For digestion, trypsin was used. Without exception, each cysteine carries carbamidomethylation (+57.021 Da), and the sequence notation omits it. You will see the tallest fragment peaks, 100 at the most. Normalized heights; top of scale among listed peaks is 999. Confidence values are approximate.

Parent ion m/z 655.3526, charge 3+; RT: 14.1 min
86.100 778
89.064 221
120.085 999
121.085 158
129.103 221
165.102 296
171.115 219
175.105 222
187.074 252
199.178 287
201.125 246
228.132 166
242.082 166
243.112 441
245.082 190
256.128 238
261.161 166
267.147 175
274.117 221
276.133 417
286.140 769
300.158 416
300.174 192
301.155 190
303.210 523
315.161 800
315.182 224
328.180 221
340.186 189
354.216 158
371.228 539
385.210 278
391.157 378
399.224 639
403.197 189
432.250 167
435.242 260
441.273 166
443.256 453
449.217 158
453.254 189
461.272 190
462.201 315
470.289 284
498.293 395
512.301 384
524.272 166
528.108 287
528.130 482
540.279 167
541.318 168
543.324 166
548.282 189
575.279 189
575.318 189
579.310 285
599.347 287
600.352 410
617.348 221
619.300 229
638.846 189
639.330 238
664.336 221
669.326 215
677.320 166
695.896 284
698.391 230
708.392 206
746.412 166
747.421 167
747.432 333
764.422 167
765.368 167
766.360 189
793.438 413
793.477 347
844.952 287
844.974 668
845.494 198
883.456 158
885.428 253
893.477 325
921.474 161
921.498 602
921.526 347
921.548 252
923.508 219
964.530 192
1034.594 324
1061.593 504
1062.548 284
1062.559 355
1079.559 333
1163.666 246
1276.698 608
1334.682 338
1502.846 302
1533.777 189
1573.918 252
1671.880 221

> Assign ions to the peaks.
303.210 = y2; 432.250 = y3; 921.526 = y7; 1034.594 = y8; 1276.698 = y10; 638.846 = y10(2+); 1502.846 = y12; 1573.918 = y13; 844.974 = y14(2+); 276.133 = b2; 391.157 = b3; 462.201 = b4; 575.279 = b5; 1671.880 = y14-NH3

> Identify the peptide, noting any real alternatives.
FQDALINQIQTIFEKR (secure)

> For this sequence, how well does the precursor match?
Expected m/z 655.3582; deviation -8.5 ppm.

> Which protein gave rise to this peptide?
Neuraminyllactose-binding hemagglutinin (BB468_07300, A0AB36S200, Helicobacter pylori), residues 101 to 116 (other genes whose proteins hold it: 8).

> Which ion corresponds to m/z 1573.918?
Assignment for m/z 1573.918: y13, i.e. the last 13 residues (ALINQIQTIFEKR), charge 1+.

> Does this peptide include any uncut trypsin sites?
Missed cleavage count: 1; located after K15.